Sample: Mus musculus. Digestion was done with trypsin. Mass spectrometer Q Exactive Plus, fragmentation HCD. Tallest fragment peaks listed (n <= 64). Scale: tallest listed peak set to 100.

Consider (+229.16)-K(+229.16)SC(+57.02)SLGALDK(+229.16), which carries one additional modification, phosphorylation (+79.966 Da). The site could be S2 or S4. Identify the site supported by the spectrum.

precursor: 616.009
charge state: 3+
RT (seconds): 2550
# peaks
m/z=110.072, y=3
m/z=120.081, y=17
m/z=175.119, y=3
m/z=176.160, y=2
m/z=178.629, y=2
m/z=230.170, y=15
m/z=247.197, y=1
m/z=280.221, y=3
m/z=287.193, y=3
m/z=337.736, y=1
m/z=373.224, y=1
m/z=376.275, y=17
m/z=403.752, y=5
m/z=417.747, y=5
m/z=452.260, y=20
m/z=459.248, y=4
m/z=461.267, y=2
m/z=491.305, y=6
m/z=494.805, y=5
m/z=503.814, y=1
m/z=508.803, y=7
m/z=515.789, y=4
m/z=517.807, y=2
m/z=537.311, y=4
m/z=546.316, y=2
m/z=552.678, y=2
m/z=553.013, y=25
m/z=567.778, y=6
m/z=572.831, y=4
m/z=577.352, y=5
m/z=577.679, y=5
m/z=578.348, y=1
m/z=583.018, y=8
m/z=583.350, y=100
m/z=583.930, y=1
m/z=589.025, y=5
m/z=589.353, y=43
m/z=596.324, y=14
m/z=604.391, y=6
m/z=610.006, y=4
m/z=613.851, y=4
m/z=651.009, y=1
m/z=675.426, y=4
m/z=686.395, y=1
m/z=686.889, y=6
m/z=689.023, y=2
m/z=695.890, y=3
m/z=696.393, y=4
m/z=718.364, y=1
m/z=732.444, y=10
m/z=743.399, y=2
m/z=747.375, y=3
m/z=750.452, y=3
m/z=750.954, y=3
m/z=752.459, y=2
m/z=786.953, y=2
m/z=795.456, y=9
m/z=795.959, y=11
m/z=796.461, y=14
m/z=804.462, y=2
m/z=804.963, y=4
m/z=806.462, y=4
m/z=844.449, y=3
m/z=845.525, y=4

Fits S4, not S2: b2^2+ at 337.736 and b3^2+ at 417.747. It sits on S4: (+229.16)-K(+229.16)SC(+57.02)S(+79.97)LGALDK(+229.16).

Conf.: 98%
Fragment assignments:
mz,ion
230.170,tag ion
337.736,b2^2+
376.275,y1
417.747,b3^2+
452.260,b4-98^2+
491.305,y2
508.803,b5-98^2+
537.311,b6-98^2+
572.831,b7-98^2+
583.350,precursor-98^3+
604.391,y3
610.006,precursor-18^3+
675.426,y4
686.889,b9-98^2+
732.444,y5
845.525,y6